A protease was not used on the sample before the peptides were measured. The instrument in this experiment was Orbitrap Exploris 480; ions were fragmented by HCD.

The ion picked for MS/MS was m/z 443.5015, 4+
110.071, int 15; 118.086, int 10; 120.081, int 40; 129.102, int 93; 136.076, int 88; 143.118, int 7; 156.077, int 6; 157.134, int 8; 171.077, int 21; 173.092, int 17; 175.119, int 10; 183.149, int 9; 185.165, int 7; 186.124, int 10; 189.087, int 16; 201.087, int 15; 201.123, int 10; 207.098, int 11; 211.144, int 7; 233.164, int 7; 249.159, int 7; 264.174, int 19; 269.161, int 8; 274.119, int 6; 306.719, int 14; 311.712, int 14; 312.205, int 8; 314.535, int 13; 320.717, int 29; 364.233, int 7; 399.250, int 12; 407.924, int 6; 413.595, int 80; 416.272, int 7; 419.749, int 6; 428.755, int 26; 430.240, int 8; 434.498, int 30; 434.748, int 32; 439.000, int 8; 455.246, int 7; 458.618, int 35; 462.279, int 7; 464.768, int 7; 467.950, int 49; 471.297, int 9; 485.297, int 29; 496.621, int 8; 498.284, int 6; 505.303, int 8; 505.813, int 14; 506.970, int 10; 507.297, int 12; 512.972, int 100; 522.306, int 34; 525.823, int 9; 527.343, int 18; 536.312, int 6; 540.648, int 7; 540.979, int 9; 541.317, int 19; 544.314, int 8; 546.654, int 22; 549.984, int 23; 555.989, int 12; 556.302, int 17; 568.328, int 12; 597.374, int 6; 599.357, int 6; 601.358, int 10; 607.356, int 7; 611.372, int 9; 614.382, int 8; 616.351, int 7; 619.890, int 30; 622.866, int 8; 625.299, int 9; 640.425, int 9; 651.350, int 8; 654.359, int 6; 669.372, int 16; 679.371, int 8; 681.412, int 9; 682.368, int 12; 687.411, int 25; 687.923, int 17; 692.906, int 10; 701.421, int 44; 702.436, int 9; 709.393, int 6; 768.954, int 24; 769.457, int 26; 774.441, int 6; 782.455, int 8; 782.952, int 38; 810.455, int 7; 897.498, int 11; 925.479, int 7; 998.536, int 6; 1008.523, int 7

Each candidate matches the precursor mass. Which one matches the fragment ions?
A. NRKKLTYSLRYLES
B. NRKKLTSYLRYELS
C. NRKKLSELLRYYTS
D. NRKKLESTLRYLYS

The answer is NRKKLSELLRYYTS, option C. The number of matched b and y ions is 8 for A, 6 for B, 16 for C and 8 for D.

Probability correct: 99%
Assigned peaks: 136.076 -> Imm-Y, 189.087 -> y2-H2O+, 207.098 -> y2+, 264.174 -> b4++, 311.712 -> b5-H2O++, 312.205 -> b5-NH3++, 320.717 -> b5++, 364.233 -> b6++, 399.250 -> b3+, 413.595 -> b10+++, 419.749 -> b7-H2O++, 428.755 -> b7++, 439.000 -> parent-H2O++++, 467.950 -> b11+++, 485.297 -> b8++, 522.306 -> b12+++, 527.343 -> b4+, 555.989 -> b13+++, 611.372 -> b10-NH3++, 619.890 -> b10++, 640.425 -> b5+, 692.906 -> b11-NH3++, 701.421 -> b11++, 774.441 -> b12-NH3++, 782.952 -> b12++